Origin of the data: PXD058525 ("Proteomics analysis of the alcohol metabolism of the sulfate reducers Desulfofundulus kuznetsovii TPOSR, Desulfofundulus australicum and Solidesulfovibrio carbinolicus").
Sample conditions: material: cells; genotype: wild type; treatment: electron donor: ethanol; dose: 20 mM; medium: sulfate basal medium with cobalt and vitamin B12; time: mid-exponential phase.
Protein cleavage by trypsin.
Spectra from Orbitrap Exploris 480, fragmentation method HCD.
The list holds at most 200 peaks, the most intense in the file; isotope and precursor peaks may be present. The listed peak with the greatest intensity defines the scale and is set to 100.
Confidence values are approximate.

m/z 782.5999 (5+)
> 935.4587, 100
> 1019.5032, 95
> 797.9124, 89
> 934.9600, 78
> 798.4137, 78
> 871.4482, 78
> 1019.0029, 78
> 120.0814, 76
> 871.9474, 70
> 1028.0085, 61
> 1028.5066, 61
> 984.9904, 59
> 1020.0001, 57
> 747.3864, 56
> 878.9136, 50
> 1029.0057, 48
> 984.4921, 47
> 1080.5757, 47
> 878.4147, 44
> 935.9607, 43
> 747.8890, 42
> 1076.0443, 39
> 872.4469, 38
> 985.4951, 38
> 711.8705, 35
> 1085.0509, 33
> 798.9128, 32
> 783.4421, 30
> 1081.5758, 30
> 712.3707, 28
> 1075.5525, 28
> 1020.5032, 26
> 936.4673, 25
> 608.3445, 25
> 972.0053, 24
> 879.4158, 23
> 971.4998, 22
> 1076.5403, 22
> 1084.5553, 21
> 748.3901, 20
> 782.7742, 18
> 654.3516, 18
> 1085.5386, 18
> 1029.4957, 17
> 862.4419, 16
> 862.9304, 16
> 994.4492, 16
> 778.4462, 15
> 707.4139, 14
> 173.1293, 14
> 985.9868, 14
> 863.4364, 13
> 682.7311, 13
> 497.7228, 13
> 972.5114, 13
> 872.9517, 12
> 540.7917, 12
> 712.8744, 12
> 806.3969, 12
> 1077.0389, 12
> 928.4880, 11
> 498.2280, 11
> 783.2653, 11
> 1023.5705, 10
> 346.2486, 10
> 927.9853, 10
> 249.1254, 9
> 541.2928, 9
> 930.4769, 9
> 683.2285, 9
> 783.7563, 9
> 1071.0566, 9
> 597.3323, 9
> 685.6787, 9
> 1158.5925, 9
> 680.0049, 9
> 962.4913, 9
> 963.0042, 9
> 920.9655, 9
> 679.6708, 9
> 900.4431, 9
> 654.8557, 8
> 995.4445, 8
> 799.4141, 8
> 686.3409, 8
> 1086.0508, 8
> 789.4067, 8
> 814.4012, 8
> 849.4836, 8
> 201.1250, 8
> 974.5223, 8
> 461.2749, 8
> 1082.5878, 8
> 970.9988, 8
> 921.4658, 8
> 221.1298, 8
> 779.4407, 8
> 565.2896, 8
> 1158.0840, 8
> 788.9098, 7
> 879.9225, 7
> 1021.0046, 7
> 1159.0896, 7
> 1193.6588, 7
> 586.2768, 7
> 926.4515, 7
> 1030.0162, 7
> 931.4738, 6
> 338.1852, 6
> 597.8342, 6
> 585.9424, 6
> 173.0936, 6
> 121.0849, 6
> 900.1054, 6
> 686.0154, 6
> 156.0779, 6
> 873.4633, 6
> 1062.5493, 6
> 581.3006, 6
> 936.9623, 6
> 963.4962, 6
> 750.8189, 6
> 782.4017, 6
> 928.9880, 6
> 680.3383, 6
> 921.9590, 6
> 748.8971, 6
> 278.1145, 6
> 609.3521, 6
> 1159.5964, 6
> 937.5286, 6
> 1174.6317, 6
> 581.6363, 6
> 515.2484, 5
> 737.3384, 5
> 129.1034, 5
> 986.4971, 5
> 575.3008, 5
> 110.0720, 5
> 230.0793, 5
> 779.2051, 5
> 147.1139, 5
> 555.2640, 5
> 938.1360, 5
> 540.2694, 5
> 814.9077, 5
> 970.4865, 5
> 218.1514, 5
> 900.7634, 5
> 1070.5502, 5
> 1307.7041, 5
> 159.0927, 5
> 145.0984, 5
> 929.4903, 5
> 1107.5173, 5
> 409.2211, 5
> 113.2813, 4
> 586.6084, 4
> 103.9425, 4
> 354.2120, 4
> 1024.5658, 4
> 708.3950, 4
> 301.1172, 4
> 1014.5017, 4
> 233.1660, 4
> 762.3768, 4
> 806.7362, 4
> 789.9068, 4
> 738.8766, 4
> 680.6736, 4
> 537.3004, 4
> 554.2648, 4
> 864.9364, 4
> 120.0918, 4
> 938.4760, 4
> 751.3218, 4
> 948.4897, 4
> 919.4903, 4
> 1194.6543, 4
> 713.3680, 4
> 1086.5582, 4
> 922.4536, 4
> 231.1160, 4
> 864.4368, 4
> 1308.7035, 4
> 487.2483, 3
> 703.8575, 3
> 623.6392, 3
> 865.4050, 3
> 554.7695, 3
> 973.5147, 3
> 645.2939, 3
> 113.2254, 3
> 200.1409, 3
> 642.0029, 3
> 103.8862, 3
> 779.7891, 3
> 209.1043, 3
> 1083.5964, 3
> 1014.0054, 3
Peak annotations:
- 147.1139: y(1) +K
- 218.1514: y(2) +A
- 346.2486: y(3) +K
- 461.2749: y(4) +D
- 608.3445: y(5) +F
- 707.4139: y(6) +V
- 354.2120: y(6)++
- 778.4462: y(7) +A
- 849.4836: y(8) +A
- 1023.5705: y(10) +SS
- 1080.5757: y(11) +G
- 540.7917: y(11)++
- 1193.6588: y(12) +L
- 597.3323: y(12)++
- 1307.7041: y(13) +N
- 654.3516: y(13)++
- 711.8705: y(14)++ +D
- 747.3864: y(15)++ +A
- 797.9124: y(16)++ +T
- 871.4482: y(17)++ +F
- 581.3006: y(17)+++
- 927.9853: y(18)++ +L
- 971.4998: y(19)++ +S
- 565.2896: b(5)
- 737.3384: b(7) +GD
- 865.4050: b(8) +Q
- 994.4492: b(9) +E
- 497.7228: b(9)++
- 1107.5173: b(10) +I
- 554.2648: b(10)++
- 878.4147: b(15)++
- 585.9424: b(15)+++
- 934.9600: b(16)++ +L
- 623.6392: b(16)+++
- 984.4921: b(17)++ +V
- 1028.0085: b(18)++ +S
- 685.6787: b(18)+++
- 1084.5553: b(19)++ +L
- 1158.0840: b(20)++ +F
- 129.1034: y(1)-H2O
- 200.1409: y(2)-H2O
- 201.1250: y(2)-NH3
- 919.4903: y(9)-NH3
- 1062.5493: y(11)-H2O
- 738.8766: y(15)-NH3++
- 788.9098: y(16)-H2O++
- 789.4067: y(16)-NH3++
- 862.4419: y(17)-H2O++
- 862.9304: y(17)-NH3++
- 962.4913: y(19)-H2O++
- 926.4515: b(16)-NH3++
- 1019.0029: b(18)-H2O++
- 1075.5525: b(19)-H2O++
- 537.3004: a(5)
- 779.2051: parent-NH3^5
- 145.0984: int TA-CO
- 173.0936: int TA
- 209.1043: int AH
- 221.1298: int FT-CO
- 230.0793: int DN
- 231.1160: int FT-H2O
- 249.1254: int FT
- 301.1172: int GDQ
- 110.0720: immonium H
- 120.0814: immonium F
- 159.0927: immonium W
- 121.0849: immonium F isotope
- 498.2280: b(9)++ isotope
- 541.2928: y(11)++ isotope
- 554.7695: b(10)++ isotope
- 581.6363: y(17)+++ isotope
- 586.2768: b(15)+++ isotope
- 586.6084: b(15)+++ 2nd isotope
- 597.8342: y(12)++ isotope
- 609.3521: y(5) isotope
- 654.8557: y(13)++ isotope
- 686.0154: b(18)+++ isotope
- 712.3707: y(14)++ isotope
- 712.8744: y(14)++ 2nd isotope
- 747.8890: y(15)++ isotope
- 748.3901: y(15)++ 2nd isotope
- 748.8971: y(15)++ 3rd isotope
- 789.9068: y(16)-NH3++ isotope
- 798.4137: y(16)++ isotope
- 798.9128: y(16)++ 2nd isotope
- 799.4141: y(16)++ 3rd isotope
- 863.4364: y(17)-NH3++ isotope
- 871.9474: y(17)++ isotope
- 872.4469: y(17)++ 2nd isotope
- 872.9517: y(17)++ 3rd isotope
- 878.9136: b(15)++ isotope
- 879.4158: b(15)++ 2nd isotope
- 879.9225: b(15)++ 3rd isotope
- 928.4880: y(18)++ isotope
- 928.9880: y(18)++ 2nd isotope
- 929.4903: y(18)++ 3rd isotope
- 935.4587: b(16)++ isotope
- 935.9607: b(16)++ 2nd isotope
- 936.4673: b(16)++ 3rd isotope
- 972.0053: y(19)++ isotope
- 972.5114: y(19)++ 2nd isotope
- 984.9904: b(17)++ isotope
- 985.4951: b(17)++ 2nd isotope
- 995.4445: b(9) isotope
- 1019.5032: b(18)-H2O++ isotope
- 1020.0001: b(18)-H2O++ 2nd isotope
- 1020.5032: b(18)-H2O++ 3rd isotope
- 1024.5658: y(10) isotope
- 1028.5066: b(18)++ isotope
- 1029.0057: b(18)++ 2nd isotope
- 1081.5758: y(11) isotope
- 1082.5878: y(11) 2nd isotope
- 1083.5964: y(11) 3rd isotope
- 1085.0509: b(19)++ isotope
- 1158.5925: b(20)++ isotope
- 1159.0896: b(20)++ 2nd isotope
- 1159.5964: b(20)++ 3rd isotope
- 1194.6543: y(12) isotope
- 1308.7035: y(13) isotope
What it could be:
  LGWAHGDQEIFSREELVSLFTADNLGSSAAVFDKAK	high
Modified residues: none; Elemental formula: C175H266N46O56; Calculated monoisotopic mass: 3907.9381 Da; Mass error: +6.4 ppm; Matched intensity: 80%; Bond coverage: 25 of 35; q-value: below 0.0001; From protein: Glutamate--tRNA ligase (gltX, A0A4P6HHH1); Location: 266-301; Precursor neutral mass: 3907.963 Da